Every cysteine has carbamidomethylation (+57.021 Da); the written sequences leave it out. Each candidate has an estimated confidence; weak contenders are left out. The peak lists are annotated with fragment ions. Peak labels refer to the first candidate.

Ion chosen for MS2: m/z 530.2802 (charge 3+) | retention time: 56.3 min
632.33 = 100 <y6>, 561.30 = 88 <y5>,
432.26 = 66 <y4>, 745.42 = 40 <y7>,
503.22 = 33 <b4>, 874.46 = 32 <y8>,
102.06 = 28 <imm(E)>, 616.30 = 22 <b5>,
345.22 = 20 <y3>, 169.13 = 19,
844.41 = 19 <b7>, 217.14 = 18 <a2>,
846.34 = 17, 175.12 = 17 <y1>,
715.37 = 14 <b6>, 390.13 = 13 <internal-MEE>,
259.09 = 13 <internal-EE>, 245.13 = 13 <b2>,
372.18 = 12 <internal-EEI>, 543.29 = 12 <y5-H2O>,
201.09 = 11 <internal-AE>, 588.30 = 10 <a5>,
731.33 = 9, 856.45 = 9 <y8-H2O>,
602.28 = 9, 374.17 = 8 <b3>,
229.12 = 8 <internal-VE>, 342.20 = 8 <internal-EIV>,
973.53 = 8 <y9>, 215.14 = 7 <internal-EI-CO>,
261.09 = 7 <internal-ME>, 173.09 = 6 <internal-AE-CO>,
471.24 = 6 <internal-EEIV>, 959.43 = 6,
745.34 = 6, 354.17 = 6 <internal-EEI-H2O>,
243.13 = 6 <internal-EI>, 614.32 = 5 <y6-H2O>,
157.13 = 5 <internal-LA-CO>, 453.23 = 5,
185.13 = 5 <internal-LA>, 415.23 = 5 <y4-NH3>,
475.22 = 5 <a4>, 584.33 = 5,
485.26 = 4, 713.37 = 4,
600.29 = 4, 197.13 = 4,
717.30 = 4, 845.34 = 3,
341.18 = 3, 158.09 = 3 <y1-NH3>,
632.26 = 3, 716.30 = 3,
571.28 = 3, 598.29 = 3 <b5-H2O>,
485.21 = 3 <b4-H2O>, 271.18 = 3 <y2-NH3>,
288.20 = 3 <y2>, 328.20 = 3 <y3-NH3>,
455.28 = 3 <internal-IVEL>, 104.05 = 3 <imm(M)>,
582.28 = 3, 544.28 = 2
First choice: LMEEIVELAESGIR, 0.99
Theoretical neutral mass: 1587.8178 Da
Bond coverage: 12 of 13
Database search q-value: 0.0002
From protein: Ryanodine receptor 2 (RYR2, Q92736)
Residues: 3214-3227
Taxon: Homo sapiens

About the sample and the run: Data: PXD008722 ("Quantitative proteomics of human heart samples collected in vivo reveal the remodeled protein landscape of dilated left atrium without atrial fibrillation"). Origin (species): Homo sapiens. The digestion used trypsin. Data were collected with HCD fragmentation on Q Exactive.